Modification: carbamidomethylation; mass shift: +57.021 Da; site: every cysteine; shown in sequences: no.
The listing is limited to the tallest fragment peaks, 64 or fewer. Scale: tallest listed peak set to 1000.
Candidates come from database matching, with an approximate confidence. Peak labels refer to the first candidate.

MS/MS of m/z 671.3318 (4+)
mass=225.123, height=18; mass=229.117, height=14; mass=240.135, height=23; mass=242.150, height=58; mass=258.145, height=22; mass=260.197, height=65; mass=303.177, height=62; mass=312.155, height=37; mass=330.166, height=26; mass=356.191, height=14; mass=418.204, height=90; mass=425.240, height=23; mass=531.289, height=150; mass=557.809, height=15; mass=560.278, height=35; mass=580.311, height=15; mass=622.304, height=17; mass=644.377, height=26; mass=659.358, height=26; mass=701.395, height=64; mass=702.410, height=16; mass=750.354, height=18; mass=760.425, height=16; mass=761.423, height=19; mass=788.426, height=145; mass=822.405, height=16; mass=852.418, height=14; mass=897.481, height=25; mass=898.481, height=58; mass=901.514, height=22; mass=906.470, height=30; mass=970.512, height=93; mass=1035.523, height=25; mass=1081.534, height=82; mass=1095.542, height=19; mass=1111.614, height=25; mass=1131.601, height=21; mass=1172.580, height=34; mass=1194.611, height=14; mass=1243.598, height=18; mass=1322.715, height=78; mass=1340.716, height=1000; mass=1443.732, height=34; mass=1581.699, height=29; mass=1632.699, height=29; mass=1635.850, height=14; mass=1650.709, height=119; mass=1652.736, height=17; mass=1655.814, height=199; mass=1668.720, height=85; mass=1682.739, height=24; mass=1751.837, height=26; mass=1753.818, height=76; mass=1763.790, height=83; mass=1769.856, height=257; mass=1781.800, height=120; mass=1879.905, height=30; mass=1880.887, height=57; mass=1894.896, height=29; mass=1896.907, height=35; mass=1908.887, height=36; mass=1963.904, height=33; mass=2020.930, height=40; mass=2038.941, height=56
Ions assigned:
  240.14 internal-GSL-H2O
  258.15 internal-GSL
  303.18 y3
  418.20 y4
  531.29 y5
  622.30 y24++++
  644.38 y6
  701.40 y7
  788.43 y8
  901.51 y9
  1243.60 y24++
  1581.70 b15
  1650.71 b16-H2O
  1668.72 b16
  1753.82 a17
  1763.79 b17-H2O
  1781.80 b17
  1894.90 b18
  1963.90 b19-H2O
  2020.93 b20-H2O
  2038.94 b20
Proposed peptides: {"VPGYGNNM[Oxidation]GSLHHNSSLLSGIIDAGR": "90%"}
Modified residues: oxidation on M8 | Formula: C113H180N36O38S | Calculated mass: 2681.2980 Da | Matched intensity: 33% | Order taken from the database: V1-P2, G3-S15, A24-R26

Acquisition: The sample analysed here came from Arabidopsis thaliana. Sample conditions: strain: Col-0; material: root; treatment: biotin 150 µM, 1 h; extract: streptavidin pull-down of biotinylated proteins. Digestion of the proteins employed trypsin. Analysis was carried out on Q Exactive HF. The peak lists were processed by MaxQuant, which moves fragments of known charge to their 1+ m/z.